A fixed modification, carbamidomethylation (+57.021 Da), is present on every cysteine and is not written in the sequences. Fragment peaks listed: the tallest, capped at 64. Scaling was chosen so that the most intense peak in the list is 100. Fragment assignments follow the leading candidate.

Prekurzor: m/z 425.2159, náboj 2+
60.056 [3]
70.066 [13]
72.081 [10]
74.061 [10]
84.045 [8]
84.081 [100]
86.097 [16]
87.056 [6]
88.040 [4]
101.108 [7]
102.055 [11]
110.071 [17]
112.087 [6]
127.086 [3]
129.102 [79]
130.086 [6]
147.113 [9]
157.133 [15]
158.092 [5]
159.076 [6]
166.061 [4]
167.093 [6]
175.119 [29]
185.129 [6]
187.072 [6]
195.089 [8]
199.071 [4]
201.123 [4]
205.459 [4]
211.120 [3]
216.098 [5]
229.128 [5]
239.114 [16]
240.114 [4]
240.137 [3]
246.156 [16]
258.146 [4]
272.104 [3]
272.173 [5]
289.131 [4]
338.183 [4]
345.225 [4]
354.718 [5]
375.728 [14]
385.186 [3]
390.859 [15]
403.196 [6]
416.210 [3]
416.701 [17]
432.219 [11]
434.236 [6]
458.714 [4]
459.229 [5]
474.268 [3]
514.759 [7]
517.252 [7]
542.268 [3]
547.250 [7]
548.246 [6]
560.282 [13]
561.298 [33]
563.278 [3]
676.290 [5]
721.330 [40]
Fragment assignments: 175.119 = y1 +R, 246.156 = y2 +A, 345.225 = y3 +V, 474.268 = y4 +E, 561.298 = y5 +S, 721.330 = y6 +C, 289.131 = b2 +KC, 158.092 = y1-NH3, 229.128 = y2-NH3, 272.104 = b2-NH3, 101.108 = a1, 416.210 = p-H2O(2+), 416.701 = p-NH3(2+), 72.081 = imm(V), 84.045 = imm(E-H2O), 84.081 = imm(K-NH3), 102.055 = imm(E), 112.087 = imm(R-NH3)
Candidates:
#1 KCSEVAR (almost certain, 99%)
Mods: only the fixed ones | Formula: C33H60N12O12S | Monoisotopic mass: 848.4174 Da | Backbone bonds with an ion: 6 of 6 | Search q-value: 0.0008 | Order taken from the database: none

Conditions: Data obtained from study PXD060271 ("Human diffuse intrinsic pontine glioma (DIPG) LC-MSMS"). The origin of the sample is Homo sapiens. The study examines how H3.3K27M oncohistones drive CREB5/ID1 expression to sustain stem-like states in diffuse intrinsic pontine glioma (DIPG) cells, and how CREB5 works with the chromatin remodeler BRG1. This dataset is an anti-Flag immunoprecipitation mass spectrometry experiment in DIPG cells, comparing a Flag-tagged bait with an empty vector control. Recorded for this sample: material: cells; extract: anti-Flag immunoprecipitation. The proteins were cleaved with trypsin. Fragmentation was carried out by HCD, with Q Exactive HF as the instrument.